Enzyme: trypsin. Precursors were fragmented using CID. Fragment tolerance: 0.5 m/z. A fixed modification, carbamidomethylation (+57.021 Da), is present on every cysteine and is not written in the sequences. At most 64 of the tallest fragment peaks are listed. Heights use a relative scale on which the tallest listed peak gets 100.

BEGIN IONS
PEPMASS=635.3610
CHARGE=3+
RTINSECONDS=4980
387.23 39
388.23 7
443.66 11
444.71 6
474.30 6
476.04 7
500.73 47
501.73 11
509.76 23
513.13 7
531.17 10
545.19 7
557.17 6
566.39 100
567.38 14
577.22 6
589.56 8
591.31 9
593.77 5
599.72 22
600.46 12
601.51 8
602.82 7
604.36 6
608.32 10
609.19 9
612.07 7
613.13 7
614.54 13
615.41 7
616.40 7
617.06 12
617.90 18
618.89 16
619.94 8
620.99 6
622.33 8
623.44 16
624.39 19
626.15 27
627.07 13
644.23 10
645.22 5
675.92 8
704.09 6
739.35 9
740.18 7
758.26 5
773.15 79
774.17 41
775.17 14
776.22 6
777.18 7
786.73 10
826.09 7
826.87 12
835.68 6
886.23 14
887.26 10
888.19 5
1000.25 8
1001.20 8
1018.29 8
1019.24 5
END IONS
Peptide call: YAVVSAIAATAIPSLVMAR
Reliability: 0.99
Molecular formula: C86H146N22O24S
Theoretical neutral mass: 1903.0601 Da
Share of listed intensity explained: 47%
Residues whose order the peaks leave open: Y1-I7, A8-A11, S14-L15, V16-R19
Interpreted peaks:
b12^2+	566.39
y7	773.15
b11-18^2+	500.73
y7 13C	774.17
y7^2+	387.23
b11^2+	509.76
y8	886.23
b13^2+	614.54
y12^2+	600.46
y8^2+	443.66
y8 13C	887.26
b11	1018.29
y4	476.04
b7	704.09
b11 13C	1019.24